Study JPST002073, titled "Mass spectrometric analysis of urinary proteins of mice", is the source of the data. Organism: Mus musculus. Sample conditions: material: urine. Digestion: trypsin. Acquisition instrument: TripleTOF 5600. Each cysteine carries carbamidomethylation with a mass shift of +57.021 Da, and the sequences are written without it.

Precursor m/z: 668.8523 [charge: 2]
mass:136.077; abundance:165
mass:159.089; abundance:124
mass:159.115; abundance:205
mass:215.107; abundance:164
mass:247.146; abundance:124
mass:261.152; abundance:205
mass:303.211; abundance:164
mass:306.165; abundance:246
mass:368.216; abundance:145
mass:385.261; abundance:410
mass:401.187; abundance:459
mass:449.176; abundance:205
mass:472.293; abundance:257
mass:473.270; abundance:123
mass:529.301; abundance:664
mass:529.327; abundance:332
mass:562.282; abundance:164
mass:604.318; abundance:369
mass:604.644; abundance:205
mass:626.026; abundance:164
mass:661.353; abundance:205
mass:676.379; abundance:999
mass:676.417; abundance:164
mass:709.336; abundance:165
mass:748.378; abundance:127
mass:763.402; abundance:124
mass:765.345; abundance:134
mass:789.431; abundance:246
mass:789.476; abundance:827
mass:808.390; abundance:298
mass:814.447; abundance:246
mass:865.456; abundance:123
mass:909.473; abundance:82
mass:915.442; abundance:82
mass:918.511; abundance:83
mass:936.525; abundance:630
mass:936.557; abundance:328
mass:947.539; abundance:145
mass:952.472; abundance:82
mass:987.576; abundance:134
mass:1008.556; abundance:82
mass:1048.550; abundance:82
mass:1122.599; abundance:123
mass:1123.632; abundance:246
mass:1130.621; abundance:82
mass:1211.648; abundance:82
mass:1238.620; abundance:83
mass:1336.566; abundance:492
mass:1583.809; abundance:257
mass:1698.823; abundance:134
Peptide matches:
  VDWFLFGSPIR, 99%
Formula: C66H93N15O15
Theoretical neutral mass: 1335.6976 Da
Precursor error: -5.6 ppm
Cleavages seen: 7 of 10
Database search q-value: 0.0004
Precursor neutral mass: 1335.690 Da
Order not shown by the fragments: V1-D2, P9-R11
Labelled peaks:
m/z 215.107: b2+
m/z 385.261: y3+
m/z 401.187: b3+
m/z 472.293: y4+
m/z 529.301: y5+
m/z 676.379: y6+
m/z 789.476: y7+
m/z 808.390: b6+
m/z 918.511: y8-H2O+
m/z 936.525: y8+
m/z 952.472: b8+
m/z 1122.599: y9+